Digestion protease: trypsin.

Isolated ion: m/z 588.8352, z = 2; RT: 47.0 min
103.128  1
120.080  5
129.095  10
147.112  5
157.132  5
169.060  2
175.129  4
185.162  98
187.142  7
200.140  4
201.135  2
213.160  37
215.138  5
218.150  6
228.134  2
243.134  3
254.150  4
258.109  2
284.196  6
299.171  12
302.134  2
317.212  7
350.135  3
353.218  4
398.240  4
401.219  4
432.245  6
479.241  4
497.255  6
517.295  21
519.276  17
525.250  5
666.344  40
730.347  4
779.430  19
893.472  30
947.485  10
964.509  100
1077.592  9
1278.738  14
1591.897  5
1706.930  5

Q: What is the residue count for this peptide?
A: The peptide is 11 residues long.

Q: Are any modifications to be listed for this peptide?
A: No modifications to list.

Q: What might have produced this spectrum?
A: VIANLFSDVAK [0.99]

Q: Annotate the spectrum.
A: 120.080 immonium F, 147.112 y1, 185.162 a2, 200.140 y2-18, 213.160 b2, 218.150 y2, 228.134 int(NL), 284.196 b3, 299.171 int(IAN), 302.134 int(SDV), 350.135 int(FSD), 398.240 b4, 432.245 y4, 519.276 y5, 666.344 y6, 779.430 y7, 893.472 y8, 947.485 y9-17, 964.509 y9, 1077.592 y10

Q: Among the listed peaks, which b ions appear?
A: b2, b3 and b4.

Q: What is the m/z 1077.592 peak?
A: mz=1077.592; ion=y10; description=the last 10 residues (IANLFSDVAK), charge 1+

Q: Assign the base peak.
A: Peak m/z 964.509 -> y9: the last 9 residues (ANLFSDVAK), charge 1+.

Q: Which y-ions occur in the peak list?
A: y1, y2, y4, y5, y6, y7, y8, y9 and y10.